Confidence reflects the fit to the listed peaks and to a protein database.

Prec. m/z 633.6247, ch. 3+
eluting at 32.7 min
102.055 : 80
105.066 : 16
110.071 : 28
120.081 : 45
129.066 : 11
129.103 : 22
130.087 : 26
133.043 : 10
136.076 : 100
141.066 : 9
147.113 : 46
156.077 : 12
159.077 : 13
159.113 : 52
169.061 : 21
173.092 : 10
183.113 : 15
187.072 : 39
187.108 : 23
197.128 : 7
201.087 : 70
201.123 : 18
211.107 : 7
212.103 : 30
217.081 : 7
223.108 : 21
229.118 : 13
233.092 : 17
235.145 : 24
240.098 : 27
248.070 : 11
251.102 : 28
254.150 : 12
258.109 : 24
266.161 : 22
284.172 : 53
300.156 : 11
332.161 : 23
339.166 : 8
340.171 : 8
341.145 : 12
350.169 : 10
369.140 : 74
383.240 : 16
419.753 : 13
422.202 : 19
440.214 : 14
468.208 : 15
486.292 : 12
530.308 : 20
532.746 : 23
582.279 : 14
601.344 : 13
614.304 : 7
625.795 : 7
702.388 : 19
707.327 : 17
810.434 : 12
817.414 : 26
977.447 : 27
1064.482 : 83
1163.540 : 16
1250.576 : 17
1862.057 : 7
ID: EGAEVYSVSC[+57.0215]DTAFVHK - confident, 99%
Modifications: carbamidomethylation on C10 | Calculated mass: 1897.8516 Da | Matched intensity: 84% | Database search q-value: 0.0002 | Precursor neutral mass: 1897.852 Da
Fragment annotation: y_1+ (147.113), y_2+ (284.172), y_3+ (383.240), y_4+ (530.308), y_5+ (601.344), y_6+ (702.388), y_7+ (817.414), y_8+ (977.447), y_9+ (1064.482), y_9++ (532.746), y_10+ (1163.540), y_10++ (582.279), y_11+ (1250.576), y_11++ (625.795), y_12++ (707.327), b_2+ (187.072), b_3+ (258.109), y_1-H2O+ (129.103), y_1-NH3+ (130.087), y_2-H2O+ (266.161), b_2-H2O+ (169.061), b_3-H2O+ (240.098), b_4-H2O+ (369.140), b_5-H2O+ (468.208), a_1+ (102.055), a_2+ (159.077), GA internal (129.066), SV-CO internal (159.113), TA internal (173.092), SV internal (187.108), AE internal (201.087), EV-CO internal (201.123), EV-H2O internal (211.107), DT internal (217.081), YS-CO internal (223.108), EV internal (229.118), YS-H2O internal (233.092), SC[+57.0215] internal (248.070), YS internal (251.102), AEV internal (300.156), VYS-H2O internal (332.161), VYS internal (350.169), imm. H (110.071), imm. F (120.081), imm. C(cam) (133.043), imm. Y (136.076)

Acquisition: The sample was digested using trypsin. Mass spectrometer Q Exactive HF, fragmentation HCD.